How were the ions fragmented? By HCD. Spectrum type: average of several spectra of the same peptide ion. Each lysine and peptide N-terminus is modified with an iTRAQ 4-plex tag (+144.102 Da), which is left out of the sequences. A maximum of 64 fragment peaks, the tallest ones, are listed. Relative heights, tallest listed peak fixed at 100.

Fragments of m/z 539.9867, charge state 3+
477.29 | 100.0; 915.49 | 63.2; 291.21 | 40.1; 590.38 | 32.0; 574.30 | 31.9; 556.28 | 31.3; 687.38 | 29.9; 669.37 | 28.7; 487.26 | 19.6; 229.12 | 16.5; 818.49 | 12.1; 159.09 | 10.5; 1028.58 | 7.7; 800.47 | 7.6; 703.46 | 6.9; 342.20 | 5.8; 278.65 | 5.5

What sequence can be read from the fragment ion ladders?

The precursor has m/z 539.9867 and charge 3+, which gives a neutral mass of 1616.938 Da.

From the C-terminus, the y series, with water plus one proton (19.018) as its origin:
y1 291.21: +272.19 = K(+144.10)
y2 477.29: +186.08 = W
y3 590.38: +113.09 = L/I
y4 703.46: +113.08 = L/I
y5 818.49: +115.03 = D
Delta (MH+ - last y): 799.46 = a gap that this step does not resolve

b ions, from the N-terminus, starting at a proton (1.007):
b 487.26: +486.25 = a gap that this step does not resolve
b 574.30: +87.04 = S
b 687.38: +113.08 = L/I
b 800.47: +113.09 = L/I
b 915.49: +115.02 = D
b 1028.58: +113.09 = L/I
MH+ - H2O - last b ion: 571.35 = a gap that this step does not resolve

So far the sequence reads [486.25]SLLDLLWK, with masses in place of the unread parts. Leu and Ile weigh the same, so both are written L.

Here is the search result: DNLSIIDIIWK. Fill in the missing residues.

- (itraq4)-DNL: calculated 486.256, observed 486.25
The whole peptide comes to 1616.938 Da, against 1616.938 measured.

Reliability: 0.99
Fragment matches: 291.21 is y1 | 477.29 is y2 | 590.38 is y3 | 703.46 is y4 | 818.49 is y5 | 487.26 is b3 | 574.30 is b4 | 687.38 is b5 | 800.47 is b6 | 915.49 is b7 | 1028.58 is b8 | 556.28 is b4-H2O | 669.37 is b5-H2O | 229.12 is int(ID) | 342.20 is int(IID) | 159.09 is imm(W)